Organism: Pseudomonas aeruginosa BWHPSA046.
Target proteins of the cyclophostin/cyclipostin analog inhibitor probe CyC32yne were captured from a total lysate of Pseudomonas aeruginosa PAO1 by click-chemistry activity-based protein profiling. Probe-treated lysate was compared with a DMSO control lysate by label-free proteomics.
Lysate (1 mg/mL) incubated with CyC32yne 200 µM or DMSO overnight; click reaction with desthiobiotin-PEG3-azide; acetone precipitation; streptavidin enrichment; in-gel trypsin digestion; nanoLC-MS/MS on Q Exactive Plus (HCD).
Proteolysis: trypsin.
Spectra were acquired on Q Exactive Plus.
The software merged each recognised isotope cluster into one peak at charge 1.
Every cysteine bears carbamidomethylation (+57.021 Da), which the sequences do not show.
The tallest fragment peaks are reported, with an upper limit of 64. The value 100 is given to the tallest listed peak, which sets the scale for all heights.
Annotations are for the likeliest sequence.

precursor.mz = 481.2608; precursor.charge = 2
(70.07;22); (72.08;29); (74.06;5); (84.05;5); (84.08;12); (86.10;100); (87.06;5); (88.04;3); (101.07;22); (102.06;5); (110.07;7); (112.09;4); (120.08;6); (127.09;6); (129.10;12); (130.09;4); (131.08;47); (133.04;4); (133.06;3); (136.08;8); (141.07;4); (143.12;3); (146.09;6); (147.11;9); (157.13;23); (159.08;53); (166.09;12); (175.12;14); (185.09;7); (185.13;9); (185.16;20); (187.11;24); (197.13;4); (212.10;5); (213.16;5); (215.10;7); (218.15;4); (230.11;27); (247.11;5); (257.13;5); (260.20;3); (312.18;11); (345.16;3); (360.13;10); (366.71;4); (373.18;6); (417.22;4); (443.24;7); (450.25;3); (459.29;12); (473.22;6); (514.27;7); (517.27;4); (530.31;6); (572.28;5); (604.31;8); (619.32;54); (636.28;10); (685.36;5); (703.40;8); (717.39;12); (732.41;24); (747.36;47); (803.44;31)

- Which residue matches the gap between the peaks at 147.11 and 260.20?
  The residue mass of leucine or isoleucine (L/I) is 113.08, which matches the gap of 113.09.

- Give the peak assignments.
  147.11 = y1 +K; 260.20 = y2 +L; 459.29 = y4 +AQ; 619.32 = y5 +C; 732.41 = y6 +I; 366.71 = y6^2+; 803.44 = y7 +A; 159.08 = b2 +SA; 230.11 = b3 +A; 129.10 = y1-H2O; 130.09 = y1-NH3; 141.07 = b2-H2O; 212.10 = b3-H2O; 131.08 = a2; 157.13 = internal AI-CO; 185.13 = internal AI; 345.16 = internal AIC; 360.13 = internal CAQ; 473.22 = internal ICAQ; 84.05 = immonium Q-NH3; 84.08 = immonium K-NH3; 86.10 = immonium L/I; 101.07 = immonium Q; 133.04 = immonium C(cam)

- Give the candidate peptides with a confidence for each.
  SAAICAQLK
P(correct): 0.99
Other possibilities: -

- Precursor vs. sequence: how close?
  Calculation gives m/z 481.2604, hence an error of +0.8 ppm.